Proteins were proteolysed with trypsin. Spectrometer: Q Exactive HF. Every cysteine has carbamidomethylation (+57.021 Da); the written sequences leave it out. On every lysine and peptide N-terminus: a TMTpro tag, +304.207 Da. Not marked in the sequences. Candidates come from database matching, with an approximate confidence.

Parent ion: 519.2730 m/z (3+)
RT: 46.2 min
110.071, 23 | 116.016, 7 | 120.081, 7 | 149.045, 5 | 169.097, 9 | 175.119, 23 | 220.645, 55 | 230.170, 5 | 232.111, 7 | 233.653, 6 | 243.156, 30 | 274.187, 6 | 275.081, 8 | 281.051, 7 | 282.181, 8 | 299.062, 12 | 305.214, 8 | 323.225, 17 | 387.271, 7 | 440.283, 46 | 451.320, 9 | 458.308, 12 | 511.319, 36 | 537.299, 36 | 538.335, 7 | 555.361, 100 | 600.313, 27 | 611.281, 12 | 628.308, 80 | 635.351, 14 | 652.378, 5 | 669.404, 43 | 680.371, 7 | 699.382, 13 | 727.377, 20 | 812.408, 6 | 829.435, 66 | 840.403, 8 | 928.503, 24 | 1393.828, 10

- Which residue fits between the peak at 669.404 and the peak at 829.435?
  Between the peaks lies a gap of 160.031, matching cysteine (C) with carbamidomethylation, for which the residue mass is 160.031.

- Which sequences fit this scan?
  YCVCNPALVR
Probability correct: 0.99

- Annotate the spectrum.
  [(169.10, "int PA"), (175.12, "y1"), (274.19, "y2"), (275.08, "int CN"), (282.18, "int PAL"), (305.21, "intact tag"), (387.27, "y3"), (440.28, "a1"), (458.31, "y4"), (538.34, "y5-NH3"), (555.36, "y5"), (600.31, "a2"), (628.31, "b2"), (652.38, "y6-NH3"), (669.40, "y6"), (699.38, "a3"), (727.38, "b3"), (812.41, "y7-NH3"), (829.44, "y7"), (928.50, "y8")]

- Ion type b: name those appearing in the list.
  b2 and b3.

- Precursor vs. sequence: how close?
  The error is 0.0 ppm, given a calculated m/z of 519.2730.